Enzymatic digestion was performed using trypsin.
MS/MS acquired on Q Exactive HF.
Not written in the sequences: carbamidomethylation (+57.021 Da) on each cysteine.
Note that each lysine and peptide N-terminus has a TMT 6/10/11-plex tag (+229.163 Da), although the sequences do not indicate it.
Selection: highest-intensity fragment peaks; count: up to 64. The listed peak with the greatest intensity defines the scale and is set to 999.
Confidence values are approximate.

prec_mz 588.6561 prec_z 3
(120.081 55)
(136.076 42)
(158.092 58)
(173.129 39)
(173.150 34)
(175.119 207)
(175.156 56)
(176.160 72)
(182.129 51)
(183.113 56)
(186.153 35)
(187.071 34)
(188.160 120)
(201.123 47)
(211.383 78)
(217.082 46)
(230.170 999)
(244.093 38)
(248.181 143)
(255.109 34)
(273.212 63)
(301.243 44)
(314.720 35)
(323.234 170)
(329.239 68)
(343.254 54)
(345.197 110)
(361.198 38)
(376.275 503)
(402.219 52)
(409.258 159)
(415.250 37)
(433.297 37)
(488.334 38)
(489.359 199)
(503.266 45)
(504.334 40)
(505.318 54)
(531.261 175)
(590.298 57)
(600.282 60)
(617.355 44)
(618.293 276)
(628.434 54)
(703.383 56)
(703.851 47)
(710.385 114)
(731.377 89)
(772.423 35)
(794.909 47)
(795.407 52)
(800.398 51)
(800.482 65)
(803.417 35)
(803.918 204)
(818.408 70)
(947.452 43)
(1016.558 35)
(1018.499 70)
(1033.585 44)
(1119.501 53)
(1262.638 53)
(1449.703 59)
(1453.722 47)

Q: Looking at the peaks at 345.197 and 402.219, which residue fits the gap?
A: The interval measures 57.022 and matches glycine (G), residue mass 57.021.

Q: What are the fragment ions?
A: 376.275 [y1]; 489.359 [y2]; 323.234 [y3++]; 409.258 [y5++]; 1033.585 [y7]; 617.355 [y9++]; 710.385 [y11++]; 345.197 [b1]; 402.219 [b2]; 531.261 [b3]; 618.293 [b4]; 731.377 [b5]; 818.408 [b6]; 947.452 [b7]; 1119.501 [b9]; 628.434 [y3-NH3]; 314.720 [y3-NH3++]; 800.482 [y5-NH3]; 1016.558 [y7-NH3]; 600.282 [b4-H2O]; 800.398 [b6-H2O]; 503.266 [a3]; 590.298 [a4]; 703.383 [a5]; 173.129 [internal-SL-CO]; 183.113 [internal-SL-H2O]; 187.071 [internal-GE]; 201.123 [internal-SL]; 217.082 [internal-ES]; 230.170 [tag ion]

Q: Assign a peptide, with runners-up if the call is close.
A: N[+0.9840]GESLSEGDRLK - almost certain, 99%

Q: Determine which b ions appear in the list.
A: b1, b2, b3, b4, b5, b6, b7 and b9.

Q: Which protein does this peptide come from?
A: Cell adhesion molecule CEACAM1 (Ceacam1, P31809), residues 183 to 194 (other genes whose proteins hold it: 1).

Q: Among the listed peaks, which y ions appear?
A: y1, y2, y3, y5, y7, y9 and y11.